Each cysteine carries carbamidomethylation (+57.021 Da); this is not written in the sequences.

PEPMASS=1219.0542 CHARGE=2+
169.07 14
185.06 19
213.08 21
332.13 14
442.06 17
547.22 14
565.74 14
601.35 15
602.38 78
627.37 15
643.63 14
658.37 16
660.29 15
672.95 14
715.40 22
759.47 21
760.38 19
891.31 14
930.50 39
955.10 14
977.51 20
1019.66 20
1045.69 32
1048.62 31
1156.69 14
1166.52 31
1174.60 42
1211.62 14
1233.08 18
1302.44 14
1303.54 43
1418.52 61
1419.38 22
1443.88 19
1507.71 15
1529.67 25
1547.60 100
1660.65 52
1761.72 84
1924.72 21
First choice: VLGENYTLEDEEDSQICTVGR(+10)
ID confidence: confident
Close rivals: none
Mass error: -2.1 ppm
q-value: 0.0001
Protein: 116 kDa U5 small nuclear ribonucleoprotein component (EFTUD2, Q15029)
Protein positions: 509-529
Organism: Homo sapiens
Order taken from the database: V1-L2, G3-N5, S14-Q15, T18-R21
Fragment matches:
185.06	y1 or a2
213.08	b2
442.06	y4
602.38	y5
658.37	b6-H2O
715.40	y6
759.47	b7-H2O
930.50	y8
1019.66	b9 or y17²⁺
1045.69	y9
1174.60	y10
1303.54	y11
1418.52	y12
1419.38	y12 M+1
1507.71	b13
1529.67	y13-H2O
1547.60	y13
1660.65	y14
1761.72	y15
1924.72	y16

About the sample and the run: Material from Homo sapiens was analysed. Experimental condition: strain: HEK293 Flp-In T-REx; material: whole cell lysate; medium: SILAC DMEM high glucose with 10% dialyzed FBS; time: 72 h after siRNA transfection; silac mix: TRABD siRNA versus non-targeting siRNA. The digesting enzyme was trypsin. Setup: Orbitrap Ascend, HCD. Fragment m/z values are accurate only to about 0.5.